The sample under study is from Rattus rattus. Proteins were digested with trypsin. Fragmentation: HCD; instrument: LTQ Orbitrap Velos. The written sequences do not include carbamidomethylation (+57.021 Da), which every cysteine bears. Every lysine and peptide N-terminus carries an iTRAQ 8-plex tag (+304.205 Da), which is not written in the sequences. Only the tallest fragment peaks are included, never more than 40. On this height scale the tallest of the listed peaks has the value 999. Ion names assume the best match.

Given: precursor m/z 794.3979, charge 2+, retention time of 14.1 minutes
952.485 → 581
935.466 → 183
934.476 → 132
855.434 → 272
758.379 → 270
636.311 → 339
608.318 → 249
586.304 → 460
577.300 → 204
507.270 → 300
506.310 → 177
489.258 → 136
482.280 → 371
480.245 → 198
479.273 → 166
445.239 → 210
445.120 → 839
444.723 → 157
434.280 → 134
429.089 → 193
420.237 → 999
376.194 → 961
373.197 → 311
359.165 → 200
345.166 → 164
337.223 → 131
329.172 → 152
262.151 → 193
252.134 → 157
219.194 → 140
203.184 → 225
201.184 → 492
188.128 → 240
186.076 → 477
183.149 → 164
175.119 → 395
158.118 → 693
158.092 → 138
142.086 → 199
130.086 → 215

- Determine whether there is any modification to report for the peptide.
  None to report.

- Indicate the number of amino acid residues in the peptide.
  It contains 12 residues.

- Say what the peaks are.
  158.092 is y1-NH3; 175.119 is y1; 252.134 is int. PPG; 262.151 is y2; 359.165 is y3-NH3; 376.194 is y3; 420.237 is b1; 479.273 is a2; 480.245 is int. PGPID; 489.258 is b2-H2O; 507.270 is b2; 577.300 is int. PPGPID; 608.318 is a3; 636.311 is b3; 758.379 is y7; 855.434 is y8; 934.476 is y9-H2O; 935.466 is y9-NH3; 952.485 is y9

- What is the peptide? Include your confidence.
  DSEPPGPIDNSR - 0.99

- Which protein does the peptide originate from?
  Ubiquitin carboxyl-terminal hydrolase (Usp20, A6JU13, Rattus norvegicus), residues 837 to 848.

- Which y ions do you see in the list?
  y1, y2, y3, y7, y8 and y9.

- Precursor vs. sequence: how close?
  Calc. m/z 794.3994, error -1.9 ppm.